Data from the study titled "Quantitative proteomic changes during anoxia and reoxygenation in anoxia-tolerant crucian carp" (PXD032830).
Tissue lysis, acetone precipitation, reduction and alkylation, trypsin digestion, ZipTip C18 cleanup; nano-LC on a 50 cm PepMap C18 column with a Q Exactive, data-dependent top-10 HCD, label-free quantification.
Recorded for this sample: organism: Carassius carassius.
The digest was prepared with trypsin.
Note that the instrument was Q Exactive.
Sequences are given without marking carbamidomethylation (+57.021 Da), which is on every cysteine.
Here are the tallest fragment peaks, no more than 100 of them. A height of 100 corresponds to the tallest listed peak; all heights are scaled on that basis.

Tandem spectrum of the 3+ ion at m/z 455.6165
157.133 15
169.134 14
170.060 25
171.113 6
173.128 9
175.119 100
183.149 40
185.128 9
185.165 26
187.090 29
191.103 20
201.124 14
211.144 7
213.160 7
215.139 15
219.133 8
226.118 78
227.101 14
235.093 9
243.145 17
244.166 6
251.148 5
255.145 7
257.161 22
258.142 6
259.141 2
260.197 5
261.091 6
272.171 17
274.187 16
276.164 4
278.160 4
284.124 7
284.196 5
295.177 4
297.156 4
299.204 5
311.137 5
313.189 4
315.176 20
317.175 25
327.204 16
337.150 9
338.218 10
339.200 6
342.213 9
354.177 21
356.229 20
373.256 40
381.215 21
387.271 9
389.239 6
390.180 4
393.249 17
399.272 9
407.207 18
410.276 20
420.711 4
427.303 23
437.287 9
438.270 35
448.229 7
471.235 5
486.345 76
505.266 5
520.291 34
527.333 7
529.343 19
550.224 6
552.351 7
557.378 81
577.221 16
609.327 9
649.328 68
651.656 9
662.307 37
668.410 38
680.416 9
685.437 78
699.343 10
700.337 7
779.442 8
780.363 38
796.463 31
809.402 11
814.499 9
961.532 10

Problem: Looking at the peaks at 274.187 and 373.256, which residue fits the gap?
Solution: The observed gap, 99.069, agrees with the residue mass of valine (V), 99.068.

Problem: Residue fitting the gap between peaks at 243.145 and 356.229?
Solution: A gap of 113.084 fits leucine or isoleucine (L/I), residue mass 113.084.

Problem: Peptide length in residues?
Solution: Residues: 12.

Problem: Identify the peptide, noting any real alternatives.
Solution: KNLVPQQALVVR (confident)

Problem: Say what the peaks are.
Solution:
157.133 internal AL-CO
175.119 y1
185.128 internal AL
185.165 internal LV-CO
213.160 internal LV
226.118 b2-NH3
243.145 b2
257.161 y2-NH3
274.187 y2
284.196 internal ALV
313.189 internal QAL
327.204 internal NLV
338.218 b3-H2O
339.200 b3-NH3
354.177 internal PQQ
356.229 b3
373.256 y3
437.287 b4-H2O
438.270 b4-NH3
486.345 y4
552.351 b5
557.378 y5
668.410 y6-NH3
685.437 y6
796.463 y7-NH3